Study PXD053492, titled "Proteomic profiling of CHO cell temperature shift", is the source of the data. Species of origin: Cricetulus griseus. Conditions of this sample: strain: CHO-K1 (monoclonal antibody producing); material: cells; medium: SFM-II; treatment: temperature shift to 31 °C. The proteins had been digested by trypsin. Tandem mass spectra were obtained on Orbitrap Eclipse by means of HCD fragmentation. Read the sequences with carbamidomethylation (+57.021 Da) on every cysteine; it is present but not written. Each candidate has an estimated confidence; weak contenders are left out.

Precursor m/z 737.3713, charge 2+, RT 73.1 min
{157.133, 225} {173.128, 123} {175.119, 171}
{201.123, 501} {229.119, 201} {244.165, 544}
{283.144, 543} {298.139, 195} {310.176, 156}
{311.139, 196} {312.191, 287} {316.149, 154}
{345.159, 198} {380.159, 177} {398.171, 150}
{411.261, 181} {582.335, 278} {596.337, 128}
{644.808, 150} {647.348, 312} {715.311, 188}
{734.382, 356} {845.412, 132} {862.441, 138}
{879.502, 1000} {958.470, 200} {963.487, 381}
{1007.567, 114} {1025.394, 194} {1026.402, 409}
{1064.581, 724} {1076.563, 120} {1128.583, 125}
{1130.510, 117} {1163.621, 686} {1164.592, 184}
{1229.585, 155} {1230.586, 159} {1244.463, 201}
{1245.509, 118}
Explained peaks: 647.35 y5; 734.38 y6; 862.44 y7; 963.49 y8; 1076.56 y9; 311.14 b2; 398.17 b3; 845.41 y7-NH3; 380.16 b3-H2O; 283.14 a2
Hits:
1. FYSLTQSPQQFK, probability 99%
Monoisotopic mass: 1472.7300 Da
Matched intensity: 24%
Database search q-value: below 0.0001
Residues whose order the peaks leave open: F1-Y2, P8-K12
Likely also present: TPIVGQPSIPGGPVR, 2+, precursor 737.92. Ions: 175.12 y1; 312.19 b3; 411.26 b4; 582.34 y6; 596.34 b6; 879.50 y9; 1007.57 y10; 1064.58 y11